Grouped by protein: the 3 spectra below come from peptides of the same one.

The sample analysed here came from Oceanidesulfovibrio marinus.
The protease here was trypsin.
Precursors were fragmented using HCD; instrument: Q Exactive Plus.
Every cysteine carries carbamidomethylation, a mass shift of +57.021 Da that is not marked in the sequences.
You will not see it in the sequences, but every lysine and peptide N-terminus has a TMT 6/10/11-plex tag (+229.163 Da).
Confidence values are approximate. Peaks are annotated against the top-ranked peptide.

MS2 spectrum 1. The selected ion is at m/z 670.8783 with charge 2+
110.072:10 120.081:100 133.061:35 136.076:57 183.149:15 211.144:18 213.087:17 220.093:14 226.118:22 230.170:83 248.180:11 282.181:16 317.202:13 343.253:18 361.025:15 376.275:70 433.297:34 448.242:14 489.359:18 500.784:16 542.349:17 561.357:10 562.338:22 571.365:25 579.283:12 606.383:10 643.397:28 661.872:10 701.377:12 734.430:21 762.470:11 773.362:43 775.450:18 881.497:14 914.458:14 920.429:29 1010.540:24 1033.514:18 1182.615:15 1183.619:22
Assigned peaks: whole tag at 230.170; b(1) at 317.202; y(1) at 376.275; b(2) at 448.242; y(2) at 489.359; b(3) at 579.283; p-H2O++ at 661.872; y(4) at 762.470
Top candidate: SMMSWLK
Conf.: very strong
Runners-up: nothing close

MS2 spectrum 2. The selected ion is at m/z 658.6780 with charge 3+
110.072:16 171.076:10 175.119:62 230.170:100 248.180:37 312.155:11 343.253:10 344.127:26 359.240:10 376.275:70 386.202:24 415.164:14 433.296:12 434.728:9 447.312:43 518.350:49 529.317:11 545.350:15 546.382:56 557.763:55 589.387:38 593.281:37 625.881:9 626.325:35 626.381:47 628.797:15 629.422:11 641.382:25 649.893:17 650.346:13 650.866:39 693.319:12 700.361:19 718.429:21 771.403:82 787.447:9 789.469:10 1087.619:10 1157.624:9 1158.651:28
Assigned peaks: imm. H at 110.072; whole tag at 230.170; PMD internal at 344.127; y(1) at 376.275; b(5)++ at 386.202; APMD internal at 415.164; b(6)++ at 434.728; y(2) at 447.312; y(3) at 518.350; b(8)++ at 557.763; y(4) at 589.387; b(9)++ at 593.281; b(10)++ at 628.797; b(11)++ at 693.319; b(4) at 700.361; y(5) at 718.429; b(5) at 771.403; y(6) at 789.469
Top candidate: EHGFAPMDAAEAAAK
Conf.: very strong
Runners-up: nothing close

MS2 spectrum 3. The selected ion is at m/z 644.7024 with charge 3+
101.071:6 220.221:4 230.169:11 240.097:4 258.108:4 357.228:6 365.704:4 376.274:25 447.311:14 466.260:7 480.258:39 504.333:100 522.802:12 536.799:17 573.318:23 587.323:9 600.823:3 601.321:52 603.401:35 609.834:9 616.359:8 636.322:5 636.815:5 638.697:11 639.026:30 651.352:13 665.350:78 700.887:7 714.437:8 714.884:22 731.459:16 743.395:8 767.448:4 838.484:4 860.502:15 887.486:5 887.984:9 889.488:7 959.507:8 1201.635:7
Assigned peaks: imm. Q at 101.071; whole tag at 230.169; EQ-H2O internal at 240.097; EQ internal at 258.108; b(4)++ at 365.704; y(1) at 376.274; y(2) at 447.311; b(6)++ at 480.258; y(3) at 504.333; b(7)++ at 536.799; b(8)++ at 601.321; y(4) at 603.401; p-H2O+++ at 638.697; p-NH3+++ at 639.026; b(9)++ at 665.350; y(11)-H2O++ at 700.887; y(5)-NH3 at 714.437; b(10)++ at 714.884; y(5) at 731.459; b(11)++ at 743.395; y(6) at 860.502; b(6) at 959.507; b(8) at 1201.635
Top candidate: RQSETQIEQVGAK
Conf.: very strong
Runners-up: nothing close

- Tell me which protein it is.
  Ketol-acid reductoisomerase (NADP(+)) (ilvC, A0A6P1ZGI2).

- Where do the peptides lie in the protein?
  EHGFAPMDAAEAAAK (58-72), RQSETQIEQVGAK (306-318), SMMSWLK (321-327).

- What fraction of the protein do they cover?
  Covered: 35 of 328 residues = 11%.